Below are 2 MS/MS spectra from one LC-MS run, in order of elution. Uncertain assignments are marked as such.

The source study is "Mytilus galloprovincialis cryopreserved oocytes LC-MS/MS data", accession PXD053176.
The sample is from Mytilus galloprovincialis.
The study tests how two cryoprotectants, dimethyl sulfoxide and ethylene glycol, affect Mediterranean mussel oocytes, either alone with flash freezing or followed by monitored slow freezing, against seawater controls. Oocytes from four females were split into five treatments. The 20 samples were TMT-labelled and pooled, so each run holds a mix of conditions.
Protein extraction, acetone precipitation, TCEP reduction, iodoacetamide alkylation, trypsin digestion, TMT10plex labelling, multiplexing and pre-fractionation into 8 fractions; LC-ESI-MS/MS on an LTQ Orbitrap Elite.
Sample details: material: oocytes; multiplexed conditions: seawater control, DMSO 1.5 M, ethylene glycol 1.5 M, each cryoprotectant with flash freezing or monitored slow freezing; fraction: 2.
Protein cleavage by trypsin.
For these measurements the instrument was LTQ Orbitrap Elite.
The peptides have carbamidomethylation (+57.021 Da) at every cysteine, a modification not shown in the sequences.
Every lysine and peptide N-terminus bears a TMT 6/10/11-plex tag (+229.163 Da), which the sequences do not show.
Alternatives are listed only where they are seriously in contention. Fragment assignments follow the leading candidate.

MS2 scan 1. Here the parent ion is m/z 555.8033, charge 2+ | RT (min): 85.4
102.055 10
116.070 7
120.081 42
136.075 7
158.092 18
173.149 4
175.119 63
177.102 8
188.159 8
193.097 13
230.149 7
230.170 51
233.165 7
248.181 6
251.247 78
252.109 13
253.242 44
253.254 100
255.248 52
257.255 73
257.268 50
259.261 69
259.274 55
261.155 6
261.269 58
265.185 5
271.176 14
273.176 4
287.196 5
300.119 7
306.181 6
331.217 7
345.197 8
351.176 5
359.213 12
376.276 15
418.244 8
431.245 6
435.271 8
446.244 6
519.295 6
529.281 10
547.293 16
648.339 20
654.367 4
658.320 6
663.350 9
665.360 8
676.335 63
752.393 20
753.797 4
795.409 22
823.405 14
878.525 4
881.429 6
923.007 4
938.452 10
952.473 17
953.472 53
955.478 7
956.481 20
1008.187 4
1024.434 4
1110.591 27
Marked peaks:
175.119 → y1 +R
435.271 → y3 +FL
665.360 → y5 +TE
752.393 → y6 +S
359.213 → b1 +E
446.244 → b2 +S
547.293 → b3 +T
676.335 → b4 +E
823.405 → b5 +F
158.092 → y1-NH3
271.176 → y2-NH3
648.339 → y5-NH3
529.281 → b3-H2O
658.320 → b4-H2O
331.217 → a1
519.295 → a3
795.409 → a5
102.055 → E immonium
120.081 → F immonium
230.170 → tag ion
Candidate: ESTEFLR 0.90

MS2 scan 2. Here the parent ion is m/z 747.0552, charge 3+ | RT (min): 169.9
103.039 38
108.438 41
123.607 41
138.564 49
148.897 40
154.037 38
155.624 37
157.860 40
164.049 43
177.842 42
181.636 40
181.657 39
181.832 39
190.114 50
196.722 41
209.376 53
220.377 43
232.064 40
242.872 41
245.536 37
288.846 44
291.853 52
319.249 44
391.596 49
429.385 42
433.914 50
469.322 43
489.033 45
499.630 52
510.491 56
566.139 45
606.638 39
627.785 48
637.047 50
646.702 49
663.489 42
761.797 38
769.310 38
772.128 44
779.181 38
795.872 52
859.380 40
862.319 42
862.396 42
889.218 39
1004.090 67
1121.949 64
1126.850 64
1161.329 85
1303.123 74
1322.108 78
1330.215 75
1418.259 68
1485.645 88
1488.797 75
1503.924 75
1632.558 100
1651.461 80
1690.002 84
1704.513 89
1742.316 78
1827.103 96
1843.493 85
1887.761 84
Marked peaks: none
Candidate: no reliable match